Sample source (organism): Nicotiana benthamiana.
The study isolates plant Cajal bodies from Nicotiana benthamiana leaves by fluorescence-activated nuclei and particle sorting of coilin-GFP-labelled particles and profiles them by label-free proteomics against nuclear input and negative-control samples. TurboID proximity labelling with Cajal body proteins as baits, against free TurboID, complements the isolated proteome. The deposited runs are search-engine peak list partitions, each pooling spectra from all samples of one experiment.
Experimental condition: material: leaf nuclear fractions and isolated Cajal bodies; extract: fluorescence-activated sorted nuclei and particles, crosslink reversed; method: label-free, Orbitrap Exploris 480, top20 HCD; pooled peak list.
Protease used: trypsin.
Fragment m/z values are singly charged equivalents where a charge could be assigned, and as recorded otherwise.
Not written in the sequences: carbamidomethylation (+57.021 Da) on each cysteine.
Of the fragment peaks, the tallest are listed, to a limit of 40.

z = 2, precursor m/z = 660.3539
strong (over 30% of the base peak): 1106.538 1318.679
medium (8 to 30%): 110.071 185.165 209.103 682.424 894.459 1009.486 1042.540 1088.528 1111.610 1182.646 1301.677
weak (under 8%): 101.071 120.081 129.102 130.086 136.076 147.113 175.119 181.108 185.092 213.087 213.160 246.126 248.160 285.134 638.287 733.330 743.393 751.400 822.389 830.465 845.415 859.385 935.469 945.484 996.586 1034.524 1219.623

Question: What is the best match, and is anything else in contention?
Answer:
  HADSNLPSLPLR (95%)

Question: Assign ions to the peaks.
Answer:
Imm-H: 110.071
y10: 1111.610
b2: 209.103
y6: 682.424
y11: 1182.646
y1: 175.119
b6: 638.287
y9: 996.586
a2: 181.108

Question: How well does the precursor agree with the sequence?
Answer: Since the calculated m/z is 660.3570, the error works out to -4.6 ppm.

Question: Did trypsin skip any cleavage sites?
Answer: No, none.

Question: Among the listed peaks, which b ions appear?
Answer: b2 and b6.